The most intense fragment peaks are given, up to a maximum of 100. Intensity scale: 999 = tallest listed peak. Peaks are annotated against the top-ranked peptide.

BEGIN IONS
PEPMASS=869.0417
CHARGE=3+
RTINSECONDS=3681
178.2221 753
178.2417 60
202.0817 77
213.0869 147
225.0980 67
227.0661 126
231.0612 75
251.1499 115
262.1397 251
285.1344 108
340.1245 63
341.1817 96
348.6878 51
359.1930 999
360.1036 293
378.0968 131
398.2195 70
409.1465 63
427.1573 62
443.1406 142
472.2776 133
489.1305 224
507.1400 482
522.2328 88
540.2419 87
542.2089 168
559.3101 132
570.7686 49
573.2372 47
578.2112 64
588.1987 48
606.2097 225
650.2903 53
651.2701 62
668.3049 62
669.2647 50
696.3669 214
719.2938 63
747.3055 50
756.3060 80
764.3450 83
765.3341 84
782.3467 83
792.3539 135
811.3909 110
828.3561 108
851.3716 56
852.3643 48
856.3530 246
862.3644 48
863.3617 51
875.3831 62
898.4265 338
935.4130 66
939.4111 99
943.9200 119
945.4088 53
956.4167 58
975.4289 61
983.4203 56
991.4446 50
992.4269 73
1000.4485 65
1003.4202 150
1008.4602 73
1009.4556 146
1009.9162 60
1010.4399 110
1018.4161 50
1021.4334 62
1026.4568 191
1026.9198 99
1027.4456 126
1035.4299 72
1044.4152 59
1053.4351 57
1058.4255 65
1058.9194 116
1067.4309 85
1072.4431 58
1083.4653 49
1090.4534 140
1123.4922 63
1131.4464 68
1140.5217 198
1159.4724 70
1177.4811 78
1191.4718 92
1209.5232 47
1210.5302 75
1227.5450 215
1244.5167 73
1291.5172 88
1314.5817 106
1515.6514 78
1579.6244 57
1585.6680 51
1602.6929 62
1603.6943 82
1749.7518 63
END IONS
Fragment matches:
m/z 262.1397: y2 +DK
m/z 359.1930: y3 +P
m/z 472.2776: y4 +L
m/z 559.3101: y5 +S
m/z 696.3669: y6 +H
m/z 348.6878: y6++
m/z 811.3909: y7 +D
m/z 898.4265: y8 +S
m/z 1140.5217: y10 +NQ
m/z 570.7686: y10++
m/z 1227.5450: y11 +S
m/z 1314.5817: y12 +S
m/z 1515.6514: y14 +SN
m/z 1602.6929: y15 +S
m/z 1749.7518: y16 +F
m/z 875.3831: y16++
m/z 943.9200: y17++ +H
m/z 1000.4485: y18++ +L
m/z 1123.4922: y20++ +M[Oxidation]V
m/z 360.1036: b3 +[Acetyl]-SDD
m/z 507.1400: b4 +M[Oxidation]
m/z 606.2097: b5 +V
m/z 719.2938: b6 +L
m/z 856.3530: b7 +H
m/z 1003.4202: b8 +F
m/z 1090.4534: b9 +S
m/z 1177.4811: b10 +S
m/z 1291.5172: b11 +N
m/z 1579.6244: b14 +SSN
m/z 1067.4309: b19++
m/z 341.1817: y3-H2O
m/z 1008.4602: y9-H2O
m/z 1009.4556: y9-NH3
m/z 1210.5302: y11-NH3
m/z 1585.6680: y15-NH3
m/z 935.4130: y17-NH3++
m/z 991.4446: y18-H2O++
m/z 227.0661: b2-H2O
m/z 443.1406: b4-CH4SO
m/z 489.1305: b4-H2O
m/z 542.2089: b5-CH4SO
m/z 588.1987: b5-H2O
m/z 792.3539: b7-CH4SO
m/z 1026.4568: b9-CH4SO
m/z 1072.4431: b9-H2O
m/z 1159.4724: b10-H2O
m/z 1058.4255: b19-H2O++
m/z 1058.9194: b19-NH3++
m/z 578.2112: a5
m/z 828.3561: a7
m/z 975.4289: a8
m/z 863.3617: precursor-NH3+++
m/z 202.0817: internal-SN
m/z 213.0869: internal-PD
m/z 225.0980: internal-HS
m/z 231.0612: internal-DD
m/z 251.1499: internal-LH
m/z 285.1344: internal-HF
m/z 340.1245: internal-SDH
m/z 378.0968: internal-DDM[Oxidation]
m/z 398.2195: internal-LHF
m/z 427.1573: internal-SDHS
m/z 1603.6943: y15 13C
Best match: [Acetyl]-SDDM[Oxidation]VLHFSSNSSNQSDHSLPDK
How sure: 0.99
Other contenders: none found
Formula: C106H161N31O44S
Explained intensity: 72%
Backbone bonds with an ion: 19 of 22
Neutral mass: 2604.103 Da
Stretches of unproven order: S1-D3, D22-K23

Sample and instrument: Sampled organism(s): Arabidopsis thaliana. Sample conditions: strain: Col-0; method: IP-MS, 140 min gradient, Orbitrap. The digesting enzyme was trypsin. Acquired with HCD fragmentation.